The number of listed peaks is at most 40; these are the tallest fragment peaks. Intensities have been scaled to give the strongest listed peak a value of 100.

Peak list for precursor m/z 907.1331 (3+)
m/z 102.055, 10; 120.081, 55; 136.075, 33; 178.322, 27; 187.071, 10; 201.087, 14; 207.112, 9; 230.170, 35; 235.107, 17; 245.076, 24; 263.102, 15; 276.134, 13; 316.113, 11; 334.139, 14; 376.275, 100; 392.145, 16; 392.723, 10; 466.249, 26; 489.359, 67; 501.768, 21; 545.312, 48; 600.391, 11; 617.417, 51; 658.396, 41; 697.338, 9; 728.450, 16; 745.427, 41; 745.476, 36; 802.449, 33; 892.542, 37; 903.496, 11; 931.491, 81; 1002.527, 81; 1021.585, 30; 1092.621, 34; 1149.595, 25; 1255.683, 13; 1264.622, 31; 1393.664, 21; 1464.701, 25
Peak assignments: 376.28 (y1), 931.49 (b7), 1002.53 (b8), 489.36 (y2), 120.08 (imm F), 617.42 (y3), 545.31 (b3), 745.43 (b5), 658.40 (b4), 892.54 (y5), 745.48 (y4), 230.17 (intact tag), 1092.62 (y7), 136.08 (imm Y), 802.45 (b6), 1264.62 (b10), 1021.59 (y6), 1149.60 (b9), 1464.70 (b12), 245.08 (internal DE), 1393.66 (b11), 235.11 (internal AY), 392.15 (internal FDE), 728.45 (y4-NH3), 263.10 (internal FD), 334.14 (internal AFD), 201.09 (internal Q[Deamidated]A), 1255.68 (y8), 276.13 (internal FQ), 600.39 (y3-NH3), 316.11 (internal DEA), 903.50 (a7), 187.07 (internal GQ[Deamidated]), 102.06 (imm E), 207.11 (internal AY-CO)
Suggested sequence: [TMT6plex]-SLDLSGQ[Deamidated]AFDEAYAEFQQLK[TMT6plex] (firm, 99%)
Modified residues: a TMT 6/10/11-plex tag on the N-terminus, deamidation on Q7 and a TMT 6/10/11-plex tag on K20
Precursor mass error: -0.7 ppm
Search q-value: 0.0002
From protein: Myomesin 2 (Myom2, Q14BI5)
Protein's organism: Mus musculus
Observed mass: 2718.377 Da
Order not fixed by the main ion series: S1-D3

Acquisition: The sample was taken from Mus musculus. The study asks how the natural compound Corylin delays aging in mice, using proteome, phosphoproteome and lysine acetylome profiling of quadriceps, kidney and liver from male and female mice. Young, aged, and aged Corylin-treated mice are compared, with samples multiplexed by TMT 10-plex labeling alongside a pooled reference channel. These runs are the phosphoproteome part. Experimental condition: strain: C57BL/6J; material: quadriceps muscle; extract: TiO2 phosphopeptide enrichment (acetyl-lysine flow-through); sex: female; mixed groups: young, aged, aged + Corylin, pooled reference. enzyme=trypsin. What were the spectra measured on? Orbitrap Fusion Lumos.